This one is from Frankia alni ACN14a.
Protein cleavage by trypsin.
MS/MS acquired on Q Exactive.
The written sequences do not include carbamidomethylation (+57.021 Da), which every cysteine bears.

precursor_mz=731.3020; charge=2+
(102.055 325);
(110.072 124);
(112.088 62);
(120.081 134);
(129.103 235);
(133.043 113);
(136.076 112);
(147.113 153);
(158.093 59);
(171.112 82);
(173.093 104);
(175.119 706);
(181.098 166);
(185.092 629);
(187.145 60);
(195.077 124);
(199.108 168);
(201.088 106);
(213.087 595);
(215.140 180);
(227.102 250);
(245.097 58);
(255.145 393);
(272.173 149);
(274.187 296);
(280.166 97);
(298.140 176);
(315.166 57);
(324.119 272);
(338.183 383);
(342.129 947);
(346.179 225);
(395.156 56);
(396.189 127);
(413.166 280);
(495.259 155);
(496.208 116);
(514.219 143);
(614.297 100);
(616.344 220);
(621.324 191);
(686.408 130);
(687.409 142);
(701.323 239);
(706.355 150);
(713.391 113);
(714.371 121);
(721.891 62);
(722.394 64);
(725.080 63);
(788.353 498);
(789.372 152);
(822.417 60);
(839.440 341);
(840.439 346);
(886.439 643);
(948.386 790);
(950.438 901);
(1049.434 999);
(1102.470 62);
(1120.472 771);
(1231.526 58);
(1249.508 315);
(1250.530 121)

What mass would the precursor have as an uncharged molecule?
1460.589 Da [(m/z − 1.00728) × 2].

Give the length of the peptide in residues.
It contains 12 residues.

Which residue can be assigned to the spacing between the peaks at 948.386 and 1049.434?
gap=101.048; residue=threonine (T); residue mass=101.048

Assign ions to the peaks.
- y1, 175.119
- y2, 338.183
- y4, 614.297
- y5, 701.323
- y6, 788.353
- y7, 948.386
- y8, 1049.434
- y9, 1120.472
- y10, 1249.508
- b2, 213.087
- b3, 342.129
- b4, 413.166
- b5, 514.219
- y1-17, 158.093
- y9-18, 1102.470
- b2-18, 195.077
- b3-18, 324.119
- b4-18, 395.156
- b5-18, 496.208
- a2, 185.092
- internal-AT, 173.093
- internal-PE-28, 199.108
- internal-EA, 201.088
- internal-PE, 227.102
- internal-PEA, 298.140
- imm E, 102.055
- imm R-17, 112.088
- imm F, 120.081
- imm C(cam), 133.043
- imm Y, 136.076

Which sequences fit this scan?
DPEATCSSFEYR
Posterior probability: 0.99
Next best: none in contention

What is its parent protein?
Uncharacterized protein (FRAAL0872, Q0RSC4), residues 219 to 230.